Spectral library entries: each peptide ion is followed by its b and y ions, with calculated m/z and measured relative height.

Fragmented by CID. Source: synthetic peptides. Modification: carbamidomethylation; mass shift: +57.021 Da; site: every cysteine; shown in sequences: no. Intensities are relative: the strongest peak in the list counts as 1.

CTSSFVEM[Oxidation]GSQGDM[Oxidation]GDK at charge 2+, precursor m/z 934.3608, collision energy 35
1721.609/0.060 <b16>
1606.582/0.100 <b15>
1549.560/0.060 <b14>
1519.604/0.120 <y14>
1432.572/0.160 <y13>
1402.525/0.120 <b13>
1287.498/0.070 <b12>
1285.504/0.420 <y12>
1230.477/0.210 <b11>
1186.435/1.000 <y11>
1102.418/0.080 <b10>
1057.392/0.480 <y10>
1015.386/0.050 <b9>
958.365/0.110 <b8>
910.357/0.570 <y9>
854.345/0.070 <y16++>
853.336/0.160 <y8>
811.329/0.170 <b7>
766.304/0.180 <y7>
760.306/0.040 <y14++>
716.790/0.030 <y13++>
682.286/0.100 <b6>
643.255/0.020 <y12++>
638.245/0.540 <y6>
593.721/0.020 <y11++>
583.218/0.060 <b5>
581.224/0.090 <y5>
529.200/0.020 <y10++>
466.197/0.190 <y4>
436.150/0.030 <b4>
349.118/0.040 <b3>
319.161/0.060 <y3>

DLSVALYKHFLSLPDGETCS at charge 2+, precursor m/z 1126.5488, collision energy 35
1885.969/0.020 <b17>
1837.879/0.030 <y16>
1766.842/0.040 <y15>
1699.905/0.150 <b15>
1653.758/0.090 <y14>
1584.878/0.020 <b14>
1490.694/0.110 <y13>
1487.826/0.900 <b13>
1374.742/0.160 <b12>
1362.599/0.110 <y12>
1287.710/0.360 <b11>
1225.541/0.050 <y11>
1174.625/0.130 <b10>
1078.472/0.060 <y10>
1074.027/0.090 <b19++>
1069.035/0.080 <y19++>
1012.493/0.050 <y18++>
994.012/0.030 <b18++>
968.977/0.020 <y17++>
965.388/0.120 <y9>
943.488/0.090 <b17++>
919.443/0.050 <y16++>
890.498/0.020 <b8>
883.925/0.020 <y15++>
878.967/0.050 <b16++>
878.356/0.190 <y8>
850.456/0.070 <b15++>
827.383/0.010 <y14++>
765.272/1.000 <y7>
762.403/0.020 <b7>
744.417/0.040 <b13++>
599.340/0.030 <b6>
553.192/0.040 <y5>
486.256/0.020 <b5>
367.128/0.020 <y3>

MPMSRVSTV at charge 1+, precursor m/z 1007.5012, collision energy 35
890.422/0.830 <b8>
876.461/0.070 <y8>
789.375/0.190 <b7>
779.408/0.310 <y7>
702.343/0.260 <b6>
648.367/0.250 <y6>
603.274/1.000 <b5>
561.336/0.300 <y5>
447.173/0.080 <b4>
360.141/0.110 <b3>

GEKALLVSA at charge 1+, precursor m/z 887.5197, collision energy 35
798.472/0.330 <b8>
711.440/1.000 <b7>
701.456/0.040 <y7>
612.372/0.290 <b6>
499.287/0.090 <b5>
386.203/0.020 <b4>

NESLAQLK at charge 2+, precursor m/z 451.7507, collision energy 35
788.451/0.026 <y7>
756.389/0.039 <b7>
659.409/1.000 <y6>
643.305/0.026 <b6>
572.377/0.182 <y5>
515.246/0.039 <b5>
459.293/0.273 <y4>
394.729/0.039 <y7++>
388.255/0.104 <y3>
331.125/0.065 <b3>
260.197/0.078 <y2>
244.093/0.390 <b2>
147.113/0.052 <y1>